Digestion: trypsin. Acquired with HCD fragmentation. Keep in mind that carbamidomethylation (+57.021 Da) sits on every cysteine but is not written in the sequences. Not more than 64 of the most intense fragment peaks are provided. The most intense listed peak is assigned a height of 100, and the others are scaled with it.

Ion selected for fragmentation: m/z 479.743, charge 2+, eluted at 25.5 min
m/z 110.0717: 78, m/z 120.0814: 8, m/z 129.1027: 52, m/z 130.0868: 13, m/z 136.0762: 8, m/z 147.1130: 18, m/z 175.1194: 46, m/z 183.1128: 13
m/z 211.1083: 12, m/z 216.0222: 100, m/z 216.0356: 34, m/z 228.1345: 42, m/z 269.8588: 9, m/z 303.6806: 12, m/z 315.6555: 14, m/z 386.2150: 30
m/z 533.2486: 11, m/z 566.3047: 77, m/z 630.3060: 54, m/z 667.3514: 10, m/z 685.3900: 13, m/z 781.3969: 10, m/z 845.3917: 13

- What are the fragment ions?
  566.3047: y6-CH4SO; 630.3060: y6; 175.1194: y1; 228.1345: b2; 386.2150: y4; 315.6555: y6++; 845.3917: y8; 211.1083: b2-NH3; 533.2486: y5; 667.3514: y7-CH4SO; 781.3969: y8-CH4SO

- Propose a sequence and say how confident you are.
  #1 LNTPM[Oxidation]GPGR - 99%

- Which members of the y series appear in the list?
  y1, y4, y5, y6 and y8.

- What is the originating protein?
  Galectin-8 (LGALS8, O00214, Homo sapiens), residues 191 to 199.